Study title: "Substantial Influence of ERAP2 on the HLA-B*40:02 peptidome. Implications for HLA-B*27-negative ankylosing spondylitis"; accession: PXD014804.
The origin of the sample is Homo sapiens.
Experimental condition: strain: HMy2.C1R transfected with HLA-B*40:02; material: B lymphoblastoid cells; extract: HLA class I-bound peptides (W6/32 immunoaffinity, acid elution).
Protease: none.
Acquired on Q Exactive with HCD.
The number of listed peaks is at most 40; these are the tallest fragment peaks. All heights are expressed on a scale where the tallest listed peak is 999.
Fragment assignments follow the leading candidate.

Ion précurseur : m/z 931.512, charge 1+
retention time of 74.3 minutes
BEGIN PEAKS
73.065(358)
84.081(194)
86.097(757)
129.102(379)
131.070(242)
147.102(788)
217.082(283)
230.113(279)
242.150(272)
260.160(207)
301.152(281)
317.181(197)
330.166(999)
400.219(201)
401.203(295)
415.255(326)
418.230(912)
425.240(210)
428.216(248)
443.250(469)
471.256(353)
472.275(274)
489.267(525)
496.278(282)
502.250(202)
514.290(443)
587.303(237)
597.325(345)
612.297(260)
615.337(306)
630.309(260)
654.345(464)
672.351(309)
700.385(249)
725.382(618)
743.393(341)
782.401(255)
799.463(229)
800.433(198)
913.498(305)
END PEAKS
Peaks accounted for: 260.160 (y3+ +AGL), 317.181 (y4+ +G), 418.230 (y5+ +T), 489.267 (y6+ +A), 217.082 (b2+ +SE), 330.166 (b3+ +L), 443.250 (b4+ +L), 514.290 (b5+ +A), 615.337 (b6+ +T), 672.351 (b7+ +G), 743.393 (b8+ +A), 242.150 (y3-H2O+), 400.219 (y5-H2O+), 471.256 (y6-H2O+), 496.278 (b5-H2O+), 597.325 (b6-H2O+), 654.345 (b7-H2O+), 725.382 (b8-H2O+), 782.401 (b9-H2O+), 415.255 (a4+), 913.498 (p-H2O+), 230.113 (ATG internal), 301.152 (ATGA internal), 86.097 (immonium L/I)
Proposed peptide: SELLATGAGL
How sure: 0.99
Runners-up: -
Modified residues: none
Formula: C40H70N10O15
Calculated mass: 930.5022 Da
Intensity explained: 68%
Protein: Suppressor of SWI4 1 homolog (PPAN, Q9NQ55)
Taxon: Homo sapiens
Precursor neutral mass: 930.505 Da